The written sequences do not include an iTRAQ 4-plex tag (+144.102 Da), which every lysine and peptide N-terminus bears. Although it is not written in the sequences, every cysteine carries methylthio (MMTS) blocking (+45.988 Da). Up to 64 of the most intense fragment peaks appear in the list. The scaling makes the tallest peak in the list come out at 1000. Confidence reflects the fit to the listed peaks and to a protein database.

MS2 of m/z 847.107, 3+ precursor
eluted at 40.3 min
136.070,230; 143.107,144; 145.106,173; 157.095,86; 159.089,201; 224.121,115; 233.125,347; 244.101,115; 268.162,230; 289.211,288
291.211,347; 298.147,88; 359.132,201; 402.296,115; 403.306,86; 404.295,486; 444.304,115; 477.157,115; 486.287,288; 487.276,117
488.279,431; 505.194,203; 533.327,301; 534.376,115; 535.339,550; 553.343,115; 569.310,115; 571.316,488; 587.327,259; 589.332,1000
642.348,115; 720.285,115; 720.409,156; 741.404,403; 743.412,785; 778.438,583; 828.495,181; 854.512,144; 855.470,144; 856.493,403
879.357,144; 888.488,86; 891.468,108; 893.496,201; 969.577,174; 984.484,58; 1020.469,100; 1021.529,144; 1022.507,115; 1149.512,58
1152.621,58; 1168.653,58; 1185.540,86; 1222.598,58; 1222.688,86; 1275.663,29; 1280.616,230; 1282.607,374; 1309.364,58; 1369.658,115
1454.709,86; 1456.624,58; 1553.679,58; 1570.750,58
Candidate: LTETPGLINSSPYEDGWMIK - confident
Formula: C109[13C]6H179N25[15N]2O35S
Calculated mass: 2538.2920 Da
Explained intensity: 50%
Bonds covered: 12 of 19
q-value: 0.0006
Protein: Glycine cleavage system H protein (COLO4_17077, A0A1R3JEA1)
Position in protein: 117-136
Taxon: Corchorus olitorius
Observed mass: 2538.299 Da
Order not fixed by the main ion series: L1-E3, P5-G6, N9-S10, P12-Y13, E14-D15, G16-W17
Matched peaks: 291.21 (y1), 359.13 (int DGW), 404.30 (y2), 488.28 (b3), 505.19 (int PYED), 535.34 (y3), 571.32 (b4-H2O), 589.33 (b4), 743.41 (b6), 778.44 (y5), 828.50 (a7), 856.49 (b7), 969.58 (b8), 1022.51 (y7), 1152.62 (b10-H2O), 1282.61 (y9), 1369.66 (y10), 1553.68 (y12-NH3), 1570.75 (y12)

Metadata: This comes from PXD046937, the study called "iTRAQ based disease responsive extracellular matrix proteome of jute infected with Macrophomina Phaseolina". The sample was sourced from Corchorus olitorius. Sample details: run type: fraction series; material: seedling extracellular matrix; extract: CaCl2-extracted cell wall proteins; itraq mix: uninfected control (114), Macrophomina phaseolina infected 24 h (115), 48 h (116), 96 h (117); fraction: SCX fraction 1. The sample was digested using trypsin. Instrument used: TripleTOF 6600.